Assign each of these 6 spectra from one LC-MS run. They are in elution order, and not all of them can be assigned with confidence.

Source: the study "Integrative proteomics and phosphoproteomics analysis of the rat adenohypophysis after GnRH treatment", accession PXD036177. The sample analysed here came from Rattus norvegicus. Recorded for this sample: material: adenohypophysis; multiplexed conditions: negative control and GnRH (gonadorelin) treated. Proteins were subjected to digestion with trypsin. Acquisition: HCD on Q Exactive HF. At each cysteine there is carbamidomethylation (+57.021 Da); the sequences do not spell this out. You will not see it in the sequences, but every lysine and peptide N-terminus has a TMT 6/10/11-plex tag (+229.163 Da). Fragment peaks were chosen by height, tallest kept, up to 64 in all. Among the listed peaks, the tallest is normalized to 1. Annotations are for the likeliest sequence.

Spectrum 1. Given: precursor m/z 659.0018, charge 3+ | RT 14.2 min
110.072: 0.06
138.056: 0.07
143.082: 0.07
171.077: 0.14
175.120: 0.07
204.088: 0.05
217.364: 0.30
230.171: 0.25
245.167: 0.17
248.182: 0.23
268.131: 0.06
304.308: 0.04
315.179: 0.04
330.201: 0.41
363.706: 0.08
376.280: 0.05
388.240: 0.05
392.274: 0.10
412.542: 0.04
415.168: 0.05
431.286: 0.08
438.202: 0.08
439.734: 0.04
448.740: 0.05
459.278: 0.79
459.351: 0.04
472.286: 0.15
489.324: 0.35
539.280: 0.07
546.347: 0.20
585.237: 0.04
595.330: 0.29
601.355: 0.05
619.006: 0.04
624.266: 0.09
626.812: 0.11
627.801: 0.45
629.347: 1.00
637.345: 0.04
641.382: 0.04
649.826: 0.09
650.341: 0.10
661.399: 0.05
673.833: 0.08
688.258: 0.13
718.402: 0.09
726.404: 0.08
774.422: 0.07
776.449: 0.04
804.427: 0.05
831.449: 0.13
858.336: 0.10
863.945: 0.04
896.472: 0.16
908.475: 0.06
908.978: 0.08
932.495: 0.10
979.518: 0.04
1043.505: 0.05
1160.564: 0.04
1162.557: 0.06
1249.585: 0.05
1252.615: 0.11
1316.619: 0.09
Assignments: y(1) at 376.280, y(2) at 489.324, y(2)²⁺ at 245.167, y(3) at 546.347, y(4)²⁺ at 330.201, y(5) at 774.422, y(6) at 831.449, y(7) at 932.495, y(10) at 1249.585, y(11)²⁺ at 673.833, b(2) at 388.240, b(3) at 459.278, b(5) at 629.347, b(6) at 726.404, b(8) at 896.472, b(9) at 1043.505, b(12) at 1316.619, y(4)-H2O at 641.382, a(3) at 431.286, a(5) at 601.355, int P(+15.99)G-CO at 143.082, int P(+15.99)G at 171.077, int P(+15.99)GP at 268.131, int PP(+15.99)GM(+15.99) at 415.168, int P(+15.99)GPP(+15.99)G at 438.202, int P(+15.99)GPP(+15.99)GM(+15.99) at 585.237, intact tag at 230.171
Likeliest peptide: TGAP(+15.99)GPP(+15.99)GM(+15.99)TGDP(+15.99)GP(+15.99)K (moderate)

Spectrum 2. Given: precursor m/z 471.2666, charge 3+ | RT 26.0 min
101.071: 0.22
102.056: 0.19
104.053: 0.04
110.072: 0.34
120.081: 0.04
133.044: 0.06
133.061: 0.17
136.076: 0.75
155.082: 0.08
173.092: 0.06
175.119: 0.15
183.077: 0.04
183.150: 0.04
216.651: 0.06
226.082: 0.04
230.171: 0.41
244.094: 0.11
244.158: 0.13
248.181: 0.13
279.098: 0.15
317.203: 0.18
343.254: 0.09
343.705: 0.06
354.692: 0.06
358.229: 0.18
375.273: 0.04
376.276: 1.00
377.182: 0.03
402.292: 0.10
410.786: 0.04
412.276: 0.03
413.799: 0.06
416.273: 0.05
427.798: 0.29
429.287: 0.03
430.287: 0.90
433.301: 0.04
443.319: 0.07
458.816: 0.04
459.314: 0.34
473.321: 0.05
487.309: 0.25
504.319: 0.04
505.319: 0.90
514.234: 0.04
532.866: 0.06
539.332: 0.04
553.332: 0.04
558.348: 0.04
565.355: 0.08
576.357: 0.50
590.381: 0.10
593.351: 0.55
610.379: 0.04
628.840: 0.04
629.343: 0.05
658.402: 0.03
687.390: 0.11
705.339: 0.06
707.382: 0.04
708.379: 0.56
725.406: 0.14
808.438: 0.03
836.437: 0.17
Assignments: y(1) at 376.276, y(2) at 505.319, y(3) at 576.357, b(1) at 317.203, b(2) at 430.287, b(3) at 593.351, b(4) at 708.379, b(5) at 836.437, y(2)-H2O at 487.309, y(2)-H2O²⁺ at 244.158, y(3)-H2O at 558.348, y(4)-NH3 at 687.390, y(4)-H2O²⁺ at 343.705, b(2)-H2O at 412.276, a(2) at 402.292, a(3) at 565.355, a(5) at 808.438, int DQ at 244.094, int YD at 279.098, immonium Q at 101.071, immonium E at 102.056, immonium Y at 136.076, intact tag at 230.171
Likeliest peptide: SLYDQAEK (very strong)
Modified residues: only the fixed ones
Mass error: +1.4 ppm
Share of listed intensity explained: 69%
Backbone bonds with an ion: 7 of 7

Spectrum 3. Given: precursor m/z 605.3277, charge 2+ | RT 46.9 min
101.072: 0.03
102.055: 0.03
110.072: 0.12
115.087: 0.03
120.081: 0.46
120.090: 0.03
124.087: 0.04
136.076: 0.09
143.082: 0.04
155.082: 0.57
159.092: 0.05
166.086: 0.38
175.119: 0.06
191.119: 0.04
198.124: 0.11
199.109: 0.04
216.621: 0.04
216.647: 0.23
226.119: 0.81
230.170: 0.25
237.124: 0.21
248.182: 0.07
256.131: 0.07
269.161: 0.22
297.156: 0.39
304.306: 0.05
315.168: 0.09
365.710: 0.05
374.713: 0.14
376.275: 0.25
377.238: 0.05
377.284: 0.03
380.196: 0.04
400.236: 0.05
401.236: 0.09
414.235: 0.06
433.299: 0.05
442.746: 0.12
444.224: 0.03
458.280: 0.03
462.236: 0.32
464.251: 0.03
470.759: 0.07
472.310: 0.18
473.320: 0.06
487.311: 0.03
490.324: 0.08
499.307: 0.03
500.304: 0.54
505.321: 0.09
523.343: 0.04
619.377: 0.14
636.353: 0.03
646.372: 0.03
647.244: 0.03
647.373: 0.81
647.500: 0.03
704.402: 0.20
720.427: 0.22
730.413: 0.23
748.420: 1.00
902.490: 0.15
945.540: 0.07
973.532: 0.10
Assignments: y(1) at 166.086, y(2) at 237.124, y(5) at 462.236, b(3) at 401.236, b(4) at 500.304, b(5) at 647.373, b(6) at 748.420, b(8) at 902.490, b(9) at 973.532, b(6)-H2O at 730.413, a(4) at 472.310, a(5) at 619.377, a(6) at 720.427, a(9) at 945.540, int AA-CO at 115.087, int AA at 143.082, int PG at 155.082, int TP at 199.109, int PGA at 226.119, int TPG at 256.131, int PGAA at 297.156, immonium F at 120.081, intact tag at 230.170
Likeliest peptide: GGGVFTPGAAF (very strong)
Modified residues: only the fixed ones
Mass error: +1.3 ppm
Share of listed intensity explained: 70%
Backbone bonds with an ion: 7 of 10

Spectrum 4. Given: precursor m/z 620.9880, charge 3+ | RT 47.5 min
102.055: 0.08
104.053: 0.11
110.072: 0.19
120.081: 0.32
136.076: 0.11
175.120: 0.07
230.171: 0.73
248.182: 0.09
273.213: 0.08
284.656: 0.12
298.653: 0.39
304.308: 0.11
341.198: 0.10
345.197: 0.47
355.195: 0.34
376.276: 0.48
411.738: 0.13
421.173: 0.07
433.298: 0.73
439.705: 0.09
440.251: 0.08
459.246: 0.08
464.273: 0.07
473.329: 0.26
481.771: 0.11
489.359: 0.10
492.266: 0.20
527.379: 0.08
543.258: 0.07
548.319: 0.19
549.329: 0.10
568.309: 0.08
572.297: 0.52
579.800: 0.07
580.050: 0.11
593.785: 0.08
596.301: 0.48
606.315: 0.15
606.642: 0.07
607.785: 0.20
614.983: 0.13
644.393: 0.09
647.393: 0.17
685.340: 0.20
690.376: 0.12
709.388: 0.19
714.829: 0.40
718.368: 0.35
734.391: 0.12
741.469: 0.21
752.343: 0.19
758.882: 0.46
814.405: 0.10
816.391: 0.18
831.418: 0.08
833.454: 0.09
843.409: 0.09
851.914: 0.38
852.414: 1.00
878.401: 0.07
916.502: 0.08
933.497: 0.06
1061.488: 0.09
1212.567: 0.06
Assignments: y(1) at 376.276, y(2) at 433.298, y(4) at 647.393, y(8)²⁺ at 572.297, y(10)²⁺ at 685.340, y(11)²⁺ at 758.882, b(1) at 345.197, b(2) at 492.266, b(4) at 718.368, a(2) at 464.273, prec-H2O³⁺ at 614.983, immonium E at 102.055, immonium M at 104.053, immonium F at 120.081, intact tag at 230.171
Likeliest peptide: DFPELTMEVDGK + a sodium ion in place of a proton (+21.982 Da) (site open) (strong)

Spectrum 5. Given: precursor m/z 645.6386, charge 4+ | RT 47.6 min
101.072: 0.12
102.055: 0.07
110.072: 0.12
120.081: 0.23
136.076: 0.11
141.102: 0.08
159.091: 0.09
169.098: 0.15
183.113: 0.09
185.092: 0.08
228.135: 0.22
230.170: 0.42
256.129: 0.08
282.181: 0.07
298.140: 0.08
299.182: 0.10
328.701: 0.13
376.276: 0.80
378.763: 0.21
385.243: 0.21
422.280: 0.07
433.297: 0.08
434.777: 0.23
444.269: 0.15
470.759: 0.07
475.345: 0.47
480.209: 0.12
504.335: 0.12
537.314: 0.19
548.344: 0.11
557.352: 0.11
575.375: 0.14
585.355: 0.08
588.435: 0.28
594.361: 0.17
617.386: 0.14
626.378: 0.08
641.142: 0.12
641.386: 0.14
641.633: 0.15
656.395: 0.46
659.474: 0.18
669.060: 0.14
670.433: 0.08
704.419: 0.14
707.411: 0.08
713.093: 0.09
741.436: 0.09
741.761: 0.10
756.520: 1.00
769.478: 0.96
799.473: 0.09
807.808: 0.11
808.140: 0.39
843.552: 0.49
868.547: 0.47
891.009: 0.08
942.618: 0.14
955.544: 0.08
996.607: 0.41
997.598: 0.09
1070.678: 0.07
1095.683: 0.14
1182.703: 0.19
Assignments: y(1) at 376.276, y(2) at 504.335, y(3) at 575.375, y(12)³⁺ at 594.361, y(13)²⁺ at 955.544, b(2) at 444.269, b(3) at 557.352, b(4) at 670.433, b(5) at 799.473, prec-H2O⁴⁺ at 641.142, prec-NH3⁴⁺ at 641.386, immonium Q at 101.072, immonium E at 102.055, intact tag at 230.170, prec-NH3⁴⁺ M+1 at 641.633
Likeliest peptide: VDIIETSVKPSILEAQK and a sodium ion in place of a proton (+21.982 Da), position not fixed by the fragments (weak)

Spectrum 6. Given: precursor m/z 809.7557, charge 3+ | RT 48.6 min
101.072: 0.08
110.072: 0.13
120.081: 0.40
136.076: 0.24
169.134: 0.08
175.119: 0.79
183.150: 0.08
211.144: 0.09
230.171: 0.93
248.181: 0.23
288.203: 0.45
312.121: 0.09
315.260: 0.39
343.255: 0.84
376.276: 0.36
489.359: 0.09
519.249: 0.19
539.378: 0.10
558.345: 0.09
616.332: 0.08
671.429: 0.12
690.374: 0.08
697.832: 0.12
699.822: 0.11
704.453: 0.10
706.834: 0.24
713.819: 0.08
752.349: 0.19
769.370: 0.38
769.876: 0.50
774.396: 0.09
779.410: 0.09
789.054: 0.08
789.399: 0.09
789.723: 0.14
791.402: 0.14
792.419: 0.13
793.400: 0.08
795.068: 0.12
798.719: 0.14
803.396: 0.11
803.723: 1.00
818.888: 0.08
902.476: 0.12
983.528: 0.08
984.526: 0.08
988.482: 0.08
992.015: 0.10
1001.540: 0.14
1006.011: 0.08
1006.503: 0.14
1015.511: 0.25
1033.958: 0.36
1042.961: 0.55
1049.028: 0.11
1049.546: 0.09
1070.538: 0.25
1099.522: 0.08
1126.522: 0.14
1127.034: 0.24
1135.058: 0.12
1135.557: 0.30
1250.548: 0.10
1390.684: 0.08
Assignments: y(1) at 175.119, y(2) at 288.203, y(17)²⁺ at 1049.028, b(3) at 558.345, b(4) at 671.429, y(10)-NH3 at 1250.548, immonium Q at 101.072, immonium Y at 136.076, intact tag at 230.171
Likeliest peptide: TNLIVNYLPQNMTQEELR plus a sodium ion in place of a proton (+21.982 Da), site not determined (very weak) / QRRWEEIFNQHEEQLR (very weak)
Different peptides fit this precursor.